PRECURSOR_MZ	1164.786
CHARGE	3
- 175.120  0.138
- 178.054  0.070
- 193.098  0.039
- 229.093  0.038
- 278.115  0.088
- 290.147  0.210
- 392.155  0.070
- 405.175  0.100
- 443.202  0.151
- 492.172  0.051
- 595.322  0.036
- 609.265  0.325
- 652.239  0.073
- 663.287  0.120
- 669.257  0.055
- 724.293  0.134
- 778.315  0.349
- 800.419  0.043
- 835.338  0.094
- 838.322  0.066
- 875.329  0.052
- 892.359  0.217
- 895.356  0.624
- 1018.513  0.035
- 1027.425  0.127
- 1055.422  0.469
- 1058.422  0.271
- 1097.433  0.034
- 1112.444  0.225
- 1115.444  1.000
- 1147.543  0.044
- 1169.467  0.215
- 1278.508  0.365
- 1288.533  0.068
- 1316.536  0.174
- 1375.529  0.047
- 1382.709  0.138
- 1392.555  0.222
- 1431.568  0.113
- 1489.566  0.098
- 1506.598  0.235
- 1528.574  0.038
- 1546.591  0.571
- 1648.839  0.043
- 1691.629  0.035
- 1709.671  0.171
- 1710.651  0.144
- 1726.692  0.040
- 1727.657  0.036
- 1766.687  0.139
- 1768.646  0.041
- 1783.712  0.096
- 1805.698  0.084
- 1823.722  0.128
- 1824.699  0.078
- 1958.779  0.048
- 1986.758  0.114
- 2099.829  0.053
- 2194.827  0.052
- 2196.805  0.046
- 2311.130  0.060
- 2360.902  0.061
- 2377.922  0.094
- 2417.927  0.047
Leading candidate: [+57.0215]-RGGDGYDGGYGGFDDYGGYNNYGYGNDGFDDR (50%); or RGGD[+57.0215]GYDGGYGGFDDYGGYNNYGYGNDGFDDR (10%); or something else (40%)
The doubt is over which residue is modified.
Observed mass: 3491.336 Da
Ions assigned (first sequence): y1 at 175.120 | int NN at 229.093 | int YN at 278.115 | y2 at 290.147 | y3 at 405.175 | b4 at 443.202 | y5 at 609.265 | b6 at 663.287 | y6 at 724.293 | b7 at 778.315 | b8 at 835.338 | b9-NH3 at 875.329 | b9 at 892.359 | y8 at 895.356 | a10 at 1027.425 | b10 at 1055.422 | y9 at 1058.422 | y10-H2O at 1097.433 | b11 at 1112.444 | y10 at 1115.444 | b12 at 1169.467 | y11 at 1278.508 | a13 at 1288.533 | b13 at 1316.536 | y12-NH3 at 1375.529 | y12 at 1392.555 | b14 at 1431.568 | y13-NH3 at 1489.566 | y13 at 1506.598 | b15-H2O at 1528.574 | b15 at 1546.591 | b16-H2O at 1691.629 | y15 at 1726.692 | b17 at 1766.687 | y16 at 1783.712 | b18-H2O at 1805.698 | a19 at 1958.779 | b19 at 1986.758 | b22-NH3 at 2360.902 | b22 at 2377.922 | b23-NH3 at 2417.927

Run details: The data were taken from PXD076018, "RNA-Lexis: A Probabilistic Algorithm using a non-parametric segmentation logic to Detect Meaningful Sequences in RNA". organism=Homo sapiens. enzyme=trypsin. Which instrument? Orbitrap Exploris 480. Note that fragments of known charge are reported as if singly charged.